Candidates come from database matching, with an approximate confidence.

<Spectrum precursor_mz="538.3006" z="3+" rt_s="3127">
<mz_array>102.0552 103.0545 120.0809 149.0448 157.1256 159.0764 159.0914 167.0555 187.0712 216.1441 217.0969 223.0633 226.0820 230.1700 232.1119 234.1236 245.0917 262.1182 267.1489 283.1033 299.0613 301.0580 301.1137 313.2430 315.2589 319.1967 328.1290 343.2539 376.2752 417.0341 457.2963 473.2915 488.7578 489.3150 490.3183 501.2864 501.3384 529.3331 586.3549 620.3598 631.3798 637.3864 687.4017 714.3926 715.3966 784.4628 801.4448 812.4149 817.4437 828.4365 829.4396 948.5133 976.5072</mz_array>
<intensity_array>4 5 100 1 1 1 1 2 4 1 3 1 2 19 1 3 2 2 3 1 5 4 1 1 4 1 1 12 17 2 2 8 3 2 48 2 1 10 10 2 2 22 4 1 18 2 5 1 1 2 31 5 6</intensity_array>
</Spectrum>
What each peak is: 376.2752 is y1; 490.3183 is y2; 637.3864 is y3; 319.1967 is y3^2+; 343.2539 is b1; 529.3331 is b2; 586.3549 is b3; 715.3966 is b4; 829.4396 is b5; 976.5072 is b6; 473.2915 is y2-17; 620.3598 is y3-17; 812.4149 is b5-17; 315.2589 is a1; 501.3384 is a2; 687.4017 is a4; 801.4448 is a5; 948.5133 is a6; 159.0764 is internal-GE-28; 187.0712 is internal-GE; 234.1236 is internal-NF-28; 262.1182 is internal-NF; 283.1033 is internal-GEN-18; 301.1137 is internal-GEN; 102.0552 is immonium E; 120.0809 is immonium F; 159.0914 is immonium W; 230.1700 is intact tag
Top hit: [+229.1629]-LWGENFFNK[+229.1629]
P(correct): 99%
PTMs: a TMT 6/10/11-plex tag on the N-terminus and a TMT 6/10/11-plex tag on K9
Molecular formula: C72[13C]8H115N15[15N]2O18
Calculated mass: 1611.8815 Da
Share of listed intensity explained: 87%
Protein match: Elongation factor 2 (EF2, I0CF14)
Position in protein: 250-258
Order not fixed by the main ion series: none

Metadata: Organism of origin: Eriocheir sinensis. Sample details: material: androgenic gland. The digesting enzyme was trypsin. Instrument: Q Exactive HF (fragmentation by HCD).